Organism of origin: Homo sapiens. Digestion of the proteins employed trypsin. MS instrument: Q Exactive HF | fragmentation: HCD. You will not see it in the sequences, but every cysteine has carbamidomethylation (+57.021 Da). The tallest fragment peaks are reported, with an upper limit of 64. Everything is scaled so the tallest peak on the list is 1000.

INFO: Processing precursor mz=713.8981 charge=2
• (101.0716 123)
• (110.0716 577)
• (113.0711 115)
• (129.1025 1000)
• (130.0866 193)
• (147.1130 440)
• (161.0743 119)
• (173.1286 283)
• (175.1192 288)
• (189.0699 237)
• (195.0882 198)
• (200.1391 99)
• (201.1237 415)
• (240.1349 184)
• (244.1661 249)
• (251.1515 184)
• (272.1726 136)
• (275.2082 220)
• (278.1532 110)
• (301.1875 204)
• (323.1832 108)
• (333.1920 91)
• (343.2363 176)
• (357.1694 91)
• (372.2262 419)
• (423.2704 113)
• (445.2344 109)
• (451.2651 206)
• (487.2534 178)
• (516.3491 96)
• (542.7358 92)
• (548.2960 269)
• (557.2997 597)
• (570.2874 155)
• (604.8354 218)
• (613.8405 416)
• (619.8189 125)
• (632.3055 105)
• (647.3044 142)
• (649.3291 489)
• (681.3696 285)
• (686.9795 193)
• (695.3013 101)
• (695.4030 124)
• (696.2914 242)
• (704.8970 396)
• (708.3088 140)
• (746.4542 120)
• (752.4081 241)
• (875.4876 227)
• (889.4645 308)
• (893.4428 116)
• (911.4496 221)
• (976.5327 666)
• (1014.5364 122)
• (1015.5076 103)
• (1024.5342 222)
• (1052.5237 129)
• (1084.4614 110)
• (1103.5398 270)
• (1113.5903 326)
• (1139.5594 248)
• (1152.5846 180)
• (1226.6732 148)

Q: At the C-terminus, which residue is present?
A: It is lysine (K).

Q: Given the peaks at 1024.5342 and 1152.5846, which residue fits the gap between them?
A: Here the gap is 128.0504, a match for glutamine (Q) with its residue mass of 128.0586.

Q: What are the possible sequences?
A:
#1 TVLHTETEIQKK 99%

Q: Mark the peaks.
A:
147.1130: y1
275.2082: y2
516.3491: y4
875.4876: y7
976.5327: y8
1113.5903: y9
557.2997: y9++
1226.6732: y10
613.8405: y10++
201.1237: b2
451.2651: b4
911.4496: b8
1024.5342: b9
1152.5846: b10
129.1025: y1-H2O
130.0866: y1-NH3
548.2960: y9-H2O++
604.8354: y10-H2O++
893.4428: b8-H2O
173.1286: a2
423.2704: a4
704.8970: precursor-H2O++
251.1515: internal-LH
101.0716: imm Q
110.0716: imm H